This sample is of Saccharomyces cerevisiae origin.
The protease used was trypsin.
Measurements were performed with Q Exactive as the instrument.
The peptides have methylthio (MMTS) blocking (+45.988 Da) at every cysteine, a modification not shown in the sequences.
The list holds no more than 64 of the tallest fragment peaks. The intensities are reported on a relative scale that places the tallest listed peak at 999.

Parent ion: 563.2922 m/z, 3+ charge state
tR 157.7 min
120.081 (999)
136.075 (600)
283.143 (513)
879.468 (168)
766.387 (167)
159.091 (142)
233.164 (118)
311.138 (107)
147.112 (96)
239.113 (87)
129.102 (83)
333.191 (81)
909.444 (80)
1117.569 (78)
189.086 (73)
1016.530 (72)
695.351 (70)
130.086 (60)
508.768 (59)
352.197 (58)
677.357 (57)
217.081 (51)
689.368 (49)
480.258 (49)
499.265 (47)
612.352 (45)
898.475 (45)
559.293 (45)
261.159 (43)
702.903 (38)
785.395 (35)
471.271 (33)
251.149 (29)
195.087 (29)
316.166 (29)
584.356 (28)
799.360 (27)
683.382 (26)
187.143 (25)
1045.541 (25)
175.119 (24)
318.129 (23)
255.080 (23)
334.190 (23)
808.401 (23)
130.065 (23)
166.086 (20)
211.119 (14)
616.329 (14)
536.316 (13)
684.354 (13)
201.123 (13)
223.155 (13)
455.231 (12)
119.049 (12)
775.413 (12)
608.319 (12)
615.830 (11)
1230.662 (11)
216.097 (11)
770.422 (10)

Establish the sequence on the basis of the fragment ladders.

From precursor m/z 563.2922 and charge 3+, the neutral mass comes to 1686.855 Da.

With water plus a proton (19.018) as the starting point, the y ladder from the C-terminus reads:
y1 147.112: +128.094 = K
y2 333.191: +186.079 = W
y3 480.258: +147.067 = F
y4 608.319: +128.061 = Q
y5 695.351: +87.032 = S
y6 766.387: +71.036 = A
y7 879.468: +113.081 = L/I
y8 1016.530: +137.062 = H
y9 1117.569: +101.039 = T
y10 1230.662: +113.093 = L/I
MH+ minus the last y ion: 457.20 = a gap that this step does not resolve

Partial sequence: {457.20}LTHLASQFWK. L stands for leucine or isoleucine, which have the same mass.

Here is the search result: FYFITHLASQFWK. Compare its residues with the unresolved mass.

FYF accounts for the 457.20 gap (calc. 457.200).
The peptide's calculated mass is 1686.856 Da.

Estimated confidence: 0.99
Marked peaks: 120.081 F immonium, 129.102 y1-H2O, 130.086 y1-NH3, 136.075 Y immonium, 147.112 y1, 159.091 W immonium, 211.119 int(TH-CO), 216.097 int(SQ), 223.155 int(HL-CO), 233.164 int(FI-CO), 239.113 int(TH), 251.149 int(HL), 261.159 int(FI), 283.143 a2, 311.138 b2, 316.166 y2-NH3, 333.191 y2, 352.197 int(ITH), 480.258 y3, 499.265 int(FITH), 508.768 y8^2, 559.293 y9^2, 608.319 y4, 615.830 y10^2, 616.329 y10^2+i, 689.368 y11^2, 695.351 y5, 766.387 y6, 879.468 y7, 1016.530 y8, 1117.569 y9, 1230.662 y10